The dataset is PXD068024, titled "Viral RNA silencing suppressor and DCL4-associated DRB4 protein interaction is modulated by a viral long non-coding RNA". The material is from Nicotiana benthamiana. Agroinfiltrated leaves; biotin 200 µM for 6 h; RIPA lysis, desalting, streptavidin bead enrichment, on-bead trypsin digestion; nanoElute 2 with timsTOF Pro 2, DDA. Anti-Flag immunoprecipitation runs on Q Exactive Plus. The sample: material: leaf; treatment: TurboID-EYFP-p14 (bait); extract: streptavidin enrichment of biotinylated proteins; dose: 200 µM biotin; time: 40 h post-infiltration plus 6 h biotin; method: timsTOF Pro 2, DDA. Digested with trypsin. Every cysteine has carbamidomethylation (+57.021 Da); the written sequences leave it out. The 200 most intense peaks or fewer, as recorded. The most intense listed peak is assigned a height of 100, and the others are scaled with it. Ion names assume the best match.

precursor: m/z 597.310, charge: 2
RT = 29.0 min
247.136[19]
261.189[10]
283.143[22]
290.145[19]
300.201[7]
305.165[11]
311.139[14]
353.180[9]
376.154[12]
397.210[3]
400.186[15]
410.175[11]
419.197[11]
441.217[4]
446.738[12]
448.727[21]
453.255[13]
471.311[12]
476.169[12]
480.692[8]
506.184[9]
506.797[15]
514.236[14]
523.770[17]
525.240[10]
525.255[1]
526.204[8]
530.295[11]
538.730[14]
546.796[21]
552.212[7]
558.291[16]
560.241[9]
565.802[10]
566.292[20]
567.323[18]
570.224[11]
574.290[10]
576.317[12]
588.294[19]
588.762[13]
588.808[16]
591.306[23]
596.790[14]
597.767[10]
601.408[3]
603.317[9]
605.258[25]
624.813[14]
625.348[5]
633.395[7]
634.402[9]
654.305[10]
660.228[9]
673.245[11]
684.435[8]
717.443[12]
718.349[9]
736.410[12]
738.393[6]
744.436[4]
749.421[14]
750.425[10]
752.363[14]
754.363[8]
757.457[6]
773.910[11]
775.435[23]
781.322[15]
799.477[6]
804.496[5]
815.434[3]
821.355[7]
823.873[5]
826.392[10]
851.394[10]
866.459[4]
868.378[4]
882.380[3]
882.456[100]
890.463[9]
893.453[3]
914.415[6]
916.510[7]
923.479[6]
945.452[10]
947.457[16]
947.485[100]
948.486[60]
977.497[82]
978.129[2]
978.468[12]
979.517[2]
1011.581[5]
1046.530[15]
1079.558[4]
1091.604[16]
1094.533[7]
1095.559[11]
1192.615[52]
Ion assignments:
m/z 419.20: b4+
m/z 574.29: y5-NH3+
m/z 588.81: precursor-NH3++
m/z 591.31: y5+
m/z 603.32: b6+
m/z 718.35: b7+
m/z 775.44: y7+
m/z 890.46: y8+
m/z 947.49: y9+
m/z 948.49: y9+ 13C
Putative IDs:
1. VFGDALDSITR: 0.99
Elemental formula: C52H84N14O18
Matched intensity: 19%
Backbone bonds with an ion: 5 of 10
Neutral mass: 1192.605 Da
Order taken from the database: V1-F2, A5-L6, S8-R11